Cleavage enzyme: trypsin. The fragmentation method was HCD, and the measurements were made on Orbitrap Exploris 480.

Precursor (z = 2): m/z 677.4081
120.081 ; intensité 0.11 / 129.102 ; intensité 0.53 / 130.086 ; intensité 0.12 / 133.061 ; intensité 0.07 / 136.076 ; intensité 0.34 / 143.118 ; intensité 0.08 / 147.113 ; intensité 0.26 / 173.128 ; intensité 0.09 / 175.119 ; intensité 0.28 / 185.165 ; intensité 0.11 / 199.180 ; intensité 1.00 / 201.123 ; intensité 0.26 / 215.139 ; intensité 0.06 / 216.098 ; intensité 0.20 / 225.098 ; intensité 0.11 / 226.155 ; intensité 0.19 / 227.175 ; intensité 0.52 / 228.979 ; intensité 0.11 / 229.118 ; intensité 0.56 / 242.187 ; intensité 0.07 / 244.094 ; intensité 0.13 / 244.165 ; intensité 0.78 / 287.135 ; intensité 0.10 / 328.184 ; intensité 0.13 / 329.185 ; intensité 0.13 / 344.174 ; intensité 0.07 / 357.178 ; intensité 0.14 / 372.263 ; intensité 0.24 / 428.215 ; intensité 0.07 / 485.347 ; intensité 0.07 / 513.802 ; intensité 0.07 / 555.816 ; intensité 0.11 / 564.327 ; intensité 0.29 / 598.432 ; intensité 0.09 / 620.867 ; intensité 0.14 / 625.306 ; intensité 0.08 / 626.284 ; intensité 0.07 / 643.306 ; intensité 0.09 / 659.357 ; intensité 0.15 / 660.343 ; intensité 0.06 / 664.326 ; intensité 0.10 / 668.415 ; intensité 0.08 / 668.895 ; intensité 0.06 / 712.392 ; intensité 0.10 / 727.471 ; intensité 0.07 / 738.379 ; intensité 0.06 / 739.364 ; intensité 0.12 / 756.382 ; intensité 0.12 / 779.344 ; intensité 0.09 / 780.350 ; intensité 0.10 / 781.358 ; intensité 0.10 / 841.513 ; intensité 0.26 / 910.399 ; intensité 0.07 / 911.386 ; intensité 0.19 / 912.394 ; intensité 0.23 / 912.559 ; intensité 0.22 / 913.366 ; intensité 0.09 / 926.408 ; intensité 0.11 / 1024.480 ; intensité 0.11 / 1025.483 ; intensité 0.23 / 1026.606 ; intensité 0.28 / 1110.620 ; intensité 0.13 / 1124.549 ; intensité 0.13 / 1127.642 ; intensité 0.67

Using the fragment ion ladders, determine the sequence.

Precursor m/z = 677.4081, charge = 2+, neutral mass = 1352.802 Da.

y series, C-terminal end first, starting from the mass of water plus a proton (19.018):
y1 147.113: +128.095 = K
y2 244.165: +97.052 = P
y3 372.263: +128.098 = K
y4 485.347: +113.084 = L/I
y5 598.432: +113.085 = L/I
y6 727.471: +129.039 = E
y7 841.513: +114.042 = N
y8 912.559: +71.046 = A
y9 1026.606: +114.047 = N
y10 1127.642: +101.036 = T
Mass difference, last y ion to MH+: 226.17 = tentatively L/I + L/I

The b series goes from the N-terminus, and its starting value is a proton (1.007):
b2 227.175: +226.168 = tentatively L/I + L/I
b ion 756.382: +529.207 = unidentified residues

Sequence with mass gaps: <gap 226.168>TNANELLKPK. Read L as L or I.

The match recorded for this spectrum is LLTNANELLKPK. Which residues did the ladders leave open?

- LL: calculated 226.168, observed 226.168
Calculated mass 1352.803 Da; observed 1352.802 Da.

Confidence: near certain, 99%
Peak annotations: {"129.10": "y1-H2O", "130.09": "y1-NH3", "147.11": "y1", "199.18": "a2", "215.14": "internal-LT", "216.10": "internal-TN", "226.16": "y2-H2O", "227.18": "b2", "242.19": "internal-LK", "244.09": "internal-NE", "244.17": "y2", "287.14": "internal-TNA", "329.19": "internal-LTN", "357.18": "internal-NEL", "372.26": "y3", "428.22": "internal-ANEL", "485.35": "y4", "513.80": "y9++", "555.82": "y10-NH3++", "564.33": "y10++", "598.43": "y5", "620.87": "y11++", "668.42": "precursor-H2O++", "668.90": "precursor-NH3++", "727.47": "y6", "738.38": "b7-H2O", "739.36": "b7-NH3", "756.38": "b7", "841.51": "y7", "912.56": "y8", "1026.61": "y9", "1110.62": "y10-NH3", "1127.64": "y10"}